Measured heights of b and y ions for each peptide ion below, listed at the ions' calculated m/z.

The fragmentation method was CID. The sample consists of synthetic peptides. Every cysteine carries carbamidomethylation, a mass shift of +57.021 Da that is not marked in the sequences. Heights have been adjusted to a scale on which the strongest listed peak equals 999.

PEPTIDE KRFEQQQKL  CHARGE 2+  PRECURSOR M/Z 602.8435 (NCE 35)
260.197	60 [y2]
285.203	30 [b2]
388.255	10 [y3]
409.219	20 [b6^2+]
473.249	90 [b7^2+]
516.314	20 [y4]
537.296	999 [b8^2+]
538.796	100 [y8^2+]
561.314	130 [b4]
644.373	40 [y5]
689.373	90 [b5]
773.415	10 [y6]
817.432	140 [b6]
920.484	40 [y7]
945.490	230 [b7]

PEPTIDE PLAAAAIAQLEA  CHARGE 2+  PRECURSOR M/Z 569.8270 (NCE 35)
219.098	100 [y2]
282.181	50 [b3]
332.182	200 [y3]
353.218	100 [b4]
424.255	250 [b5]
460.240	150 [y4]
495.293	300 [b6]
531.277	800 [y5]
608.377	999 [b7]
644.361	150 [y6]
679.414	250 [b8]
715.398	200 [y7]
786.436	50 [y8]
807.472	550 [b9]
920.556	550 [b10]

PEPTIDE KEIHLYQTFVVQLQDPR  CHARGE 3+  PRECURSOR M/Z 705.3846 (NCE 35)
272.172	450 [y2]
387.199	70 [y3]
428.238	30 [y7^2+]
456.751	10 [b7^2+]
477.772	20 [y8^2+]
507.274	30 [b8^2+]
508.288	20 [b4]
515.257	200 [y4]
551.306	10 [y9^2+]
580.809	120 [b9^2+]
601.830	10 [y10^2+]
621.372	70 [b5]
628.341	150 [y5]
630.343	380 [b10^2+]
679.877	260 [b11^2+]
743.906	190 [b12^2+]
747.391	30 [y12^2+]
756.400	160 [y6]
800.448	430 [b13^2+]
855.468	160 [y7]
864.478	340 [b14^2+]
912.494	30 [b7]
921.991	999 [b15^2+]
954.537	60 [y8]
1013.541	20 [b8]
1101.605	20 [y9]
1160.610	20 [b9]
1259.678	40 [b10]

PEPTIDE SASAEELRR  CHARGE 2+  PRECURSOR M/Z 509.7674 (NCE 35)
159.076	120 [b2]
175.119	470 [y1]
246.108	120 [b3]
287.177	270 [y4^2+]
317.146	30 [b4]
331.220	60 [y2]
351.698	80 [y5^2+]
387.217	230 [y6^2+]
422.712	50 [b8^2+]
430.733	699 [y7^2+]
444.304	400 [y3]
446.188	80 [b5]
466.251	130 [y8^2+]
573.347	220 [y4]
575.231	70 [b6]
688.315	30 [b7]
702.389	70 [y5]
773.426	60 [y6]
844.416	999 [b8]
860.458	60 [y7]

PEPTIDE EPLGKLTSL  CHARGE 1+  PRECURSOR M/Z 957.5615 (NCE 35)
397.208	42 [b4]
525.303	319 [b5]
561.361	191 [y5]
618.382	808 [y6]
638.387	701 [b6]
731.466	383 [y7]
739.435	786 [b7]
826.467	914 [b8]
828.519	999 [y8]

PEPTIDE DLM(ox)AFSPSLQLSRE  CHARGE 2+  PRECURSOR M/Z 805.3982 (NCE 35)
304.162	49 [y2]
376.154	123 [b3]
391.194	111 [y3]
416.730	25 [y7^2+]
447.191	185 [b4]
465.256	37 [y8^2+]
504.278	197 [y4]
508.772	37 [y9^2+]
582.306	25 [y10^2+]
594.259	481 [b5]
617.825	247 [y11^2+]
632.336	222 [y5]
681.291	469 [b6]
691.343	345 [y12^2+]
731.872	925 [b13^2+]
745.420	123 [y6]
747.885	296 [y13^2+]
778.344	333 [b7]
832.452	74 [y7]
865.376	62 [b8]
929.505	876 [y8]
978.460	111 [b9]
1016.537	999 [y9]
1106.519	173 [b10]
1163.605	234 [y10]
1219.603	136 [b11]
1234.643	222 [y11]
1306.635	62 [b12]
1381.678	12 [y12]
1462.736	25 [b13]